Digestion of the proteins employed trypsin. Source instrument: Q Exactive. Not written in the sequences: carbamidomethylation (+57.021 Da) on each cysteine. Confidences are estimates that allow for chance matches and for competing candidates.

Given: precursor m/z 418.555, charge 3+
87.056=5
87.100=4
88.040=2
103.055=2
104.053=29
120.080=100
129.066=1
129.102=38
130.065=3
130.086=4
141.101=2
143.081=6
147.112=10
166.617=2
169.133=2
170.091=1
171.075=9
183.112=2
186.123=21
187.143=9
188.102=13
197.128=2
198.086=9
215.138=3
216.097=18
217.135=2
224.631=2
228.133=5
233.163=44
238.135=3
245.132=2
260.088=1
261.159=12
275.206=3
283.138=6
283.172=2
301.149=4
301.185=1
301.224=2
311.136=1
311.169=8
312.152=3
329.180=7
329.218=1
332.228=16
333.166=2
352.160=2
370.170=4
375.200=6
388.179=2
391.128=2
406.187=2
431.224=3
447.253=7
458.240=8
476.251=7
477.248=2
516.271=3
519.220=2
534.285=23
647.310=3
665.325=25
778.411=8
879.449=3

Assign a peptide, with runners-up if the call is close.
FINTLMSDGKK
Conf.: very strong

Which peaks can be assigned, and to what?
87.056 immonium N, 88.040 immonium D, 104.053 immonium M, 120.080 immonium F, 129.102 y1-H2O, 130.086 y1-NH3, 147.112 y1, 166.617 y3++, 186.123 GK internal, 187.143 TL-CO internal, 188.102 NT-CO internal, 197.128 TL-H2O internal, 198.086 NT-H2O internal, 215.138 TL internal, 216.097 NT internal, 217.135 LM-CO internal, 228.133 IN internal, 233.163 a2, 245.132 LM internal, 260.088 SDG internal, 261.159 b2, 275.206 y2, 301.149 DGK internal, 311.169 INT-H2O internal, 329.180 INT internal, 332.228 y3, 333.166 y6++, 375.200 b3, 388.179 SDGK internal, 391.128 MSDG internal, 431.224 y8-H2O++, 447.253 y4, 458.240 b4-H2O, 476.251 b4, 516.271 y5-H2O, 534.285 y5, 647.310 y6-H2O, 665.325 y6, 778.411 y7, 879.449 y8

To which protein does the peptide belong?
Small ribosomal subunit protein uS7 (rpsG, A0A0K2G9L3), residues 26 to 36.

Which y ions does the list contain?
y1, y2, y3, y4, y5, y6, y7 and y8.